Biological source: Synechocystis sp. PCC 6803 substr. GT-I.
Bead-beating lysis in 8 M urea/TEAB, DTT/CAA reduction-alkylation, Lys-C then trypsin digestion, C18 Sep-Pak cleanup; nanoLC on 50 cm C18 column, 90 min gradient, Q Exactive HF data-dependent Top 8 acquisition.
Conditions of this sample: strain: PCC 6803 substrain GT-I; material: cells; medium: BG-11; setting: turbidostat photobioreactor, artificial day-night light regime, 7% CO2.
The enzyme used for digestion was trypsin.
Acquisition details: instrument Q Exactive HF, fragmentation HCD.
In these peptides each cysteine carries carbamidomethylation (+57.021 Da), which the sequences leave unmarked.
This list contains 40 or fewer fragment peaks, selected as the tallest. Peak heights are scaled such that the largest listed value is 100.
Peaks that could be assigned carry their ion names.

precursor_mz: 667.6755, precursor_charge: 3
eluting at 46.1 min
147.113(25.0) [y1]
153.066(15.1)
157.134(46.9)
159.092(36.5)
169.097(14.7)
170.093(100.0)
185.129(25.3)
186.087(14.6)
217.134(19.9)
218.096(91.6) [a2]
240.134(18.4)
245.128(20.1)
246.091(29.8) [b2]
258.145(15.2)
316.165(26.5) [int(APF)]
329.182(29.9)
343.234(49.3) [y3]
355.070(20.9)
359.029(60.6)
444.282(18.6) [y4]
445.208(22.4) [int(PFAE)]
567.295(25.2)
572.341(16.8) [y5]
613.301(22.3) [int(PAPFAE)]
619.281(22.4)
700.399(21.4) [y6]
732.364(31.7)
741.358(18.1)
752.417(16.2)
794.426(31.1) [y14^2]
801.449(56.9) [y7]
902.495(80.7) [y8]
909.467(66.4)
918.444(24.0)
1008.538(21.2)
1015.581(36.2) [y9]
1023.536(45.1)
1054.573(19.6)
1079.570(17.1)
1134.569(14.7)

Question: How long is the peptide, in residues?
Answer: It has 18 residues.

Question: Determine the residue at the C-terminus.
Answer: Lysine (K)

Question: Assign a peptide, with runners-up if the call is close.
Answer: NMPAPFAEQLTTQQTPVK [0.99]

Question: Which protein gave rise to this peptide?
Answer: Rubisco operon transcriptional regulator (rbcR, P73862), residues 296 to 313.

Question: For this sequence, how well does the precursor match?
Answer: The computed m/z is 667.6752; the error is therefore +0.5 ppm.